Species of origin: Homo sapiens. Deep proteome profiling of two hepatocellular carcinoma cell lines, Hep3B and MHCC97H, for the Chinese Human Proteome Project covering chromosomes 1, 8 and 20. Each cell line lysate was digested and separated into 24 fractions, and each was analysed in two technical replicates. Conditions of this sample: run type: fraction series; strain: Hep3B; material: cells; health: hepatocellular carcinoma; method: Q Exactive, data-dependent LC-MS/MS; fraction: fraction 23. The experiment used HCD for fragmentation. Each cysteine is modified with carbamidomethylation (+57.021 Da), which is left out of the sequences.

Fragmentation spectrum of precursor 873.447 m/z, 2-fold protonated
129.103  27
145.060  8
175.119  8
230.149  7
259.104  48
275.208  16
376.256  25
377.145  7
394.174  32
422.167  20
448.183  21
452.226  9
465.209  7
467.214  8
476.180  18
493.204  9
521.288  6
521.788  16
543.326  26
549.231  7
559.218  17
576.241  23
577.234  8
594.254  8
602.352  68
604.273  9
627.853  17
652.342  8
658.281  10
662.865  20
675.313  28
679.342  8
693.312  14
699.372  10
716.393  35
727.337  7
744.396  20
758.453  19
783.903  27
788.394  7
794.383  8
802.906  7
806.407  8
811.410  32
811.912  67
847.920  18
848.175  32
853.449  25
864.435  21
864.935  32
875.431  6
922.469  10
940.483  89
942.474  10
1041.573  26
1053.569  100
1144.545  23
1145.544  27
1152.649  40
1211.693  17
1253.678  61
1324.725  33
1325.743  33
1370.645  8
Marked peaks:
* 275.208 = y2
* 376.256 = y3
* 602.352 = y5
* 716.393 = y6
* 853.449 = y7
* 940.483 = y8
* 1053.569 = y9
* 1152.649 = y10
* 1253.678 = y11
* 1324.725 = y12
* 662.865 = y12++
* 744.396 = y13++
* 145.060 = b2
* 259.104 = b3
* 422.167 = b4
* 493.204 = b5
* 594.254 = b6
* 693.312 = b7
* 806.407 = b8
* 1144.545 = b11
* 1370.645 = b13
* 129.103 = y1-H2O
* 699.372 = y6-NH3
* 922.469 = y8-H2O
* 476.180 = b5-NH3
* 576.241 = b6-H2O
* 675.313 = b7-H2O
* 788.394 = b8-H2O
* 875.431 = b9-H2O
* 727.337 = b14-H2O++
* 394.174 = a4
* 465.209 = a5
* 864.435 = precursor-H2O++
* 864.935 = precursor-NH3++
* 230.149 = int TK
* 452.226 = int ISHN
* 1145.544 = b11 isotope
Ranked matches:
- SGNYATVISHNPETKK: 99%
Backbone bonds with an ion: 12 of 15
Protein: Large ribosomal subunit protein uL2 (RPL8, P62917)
Organism: Homo sapiens
Neutral mass: 1744.879 Da